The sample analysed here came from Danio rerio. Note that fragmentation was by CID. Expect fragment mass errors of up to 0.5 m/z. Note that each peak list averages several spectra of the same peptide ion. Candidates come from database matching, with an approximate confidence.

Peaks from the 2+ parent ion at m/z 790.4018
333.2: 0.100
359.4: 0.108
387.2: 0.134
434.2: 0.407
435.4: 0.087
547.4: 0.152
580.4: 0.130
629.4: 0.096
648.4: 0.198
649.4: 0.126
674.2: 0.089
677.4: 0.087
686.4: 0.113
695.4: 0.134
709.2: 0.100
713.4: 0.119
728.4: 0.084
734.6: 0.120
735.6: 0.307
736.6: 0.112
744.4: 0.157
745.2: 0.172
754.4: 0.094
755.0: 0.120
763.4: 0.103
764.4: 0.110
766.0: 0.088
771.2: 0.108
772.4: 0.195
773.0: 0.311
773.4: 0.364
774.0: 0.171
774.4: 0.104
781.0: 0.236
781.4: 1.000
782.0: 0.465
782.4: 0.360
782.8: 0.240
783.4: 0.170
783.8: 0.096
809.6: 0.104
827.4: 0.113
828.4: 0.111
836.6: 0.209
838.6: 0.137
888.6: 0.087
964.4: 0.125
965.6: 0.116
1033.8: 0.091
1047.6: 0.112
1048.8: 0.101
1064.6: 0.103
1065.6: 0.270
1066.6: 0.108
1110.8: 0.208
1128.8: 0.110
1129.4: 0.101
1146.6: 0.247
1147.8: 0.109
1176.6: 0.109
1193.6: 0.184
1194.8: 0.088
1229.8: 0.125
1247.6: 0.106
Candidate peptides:
1) ATDVQTQTSTLTWK (0.99)
Chemical formula: C68H110N18O25
Cleavages seen: 10 of 13
Order not shown by the fragments: T2-V4, W13-K14
Peak identities:
y2 +WK	333.2
y3 +T	434.2
y4 +L	547.4
y5 +T	648.4
y6 +S	735.6
y7 +T	836.6
y8 +Q	964.4
y9 +T	1065.6
y10 +Q	1193.6
y13++ +TDV	755.0
b4	387.2
b7 +QTQ	744.4
b11	1146.6
b12 +T	1247.6
y9-H2O	1047.6
y10-NH3	1176.6
b8-H2O	827.4
precursor-H2O++	781.4
y3 M+1	435.4
y6 M+1	736.6
y9 M+1	1066.6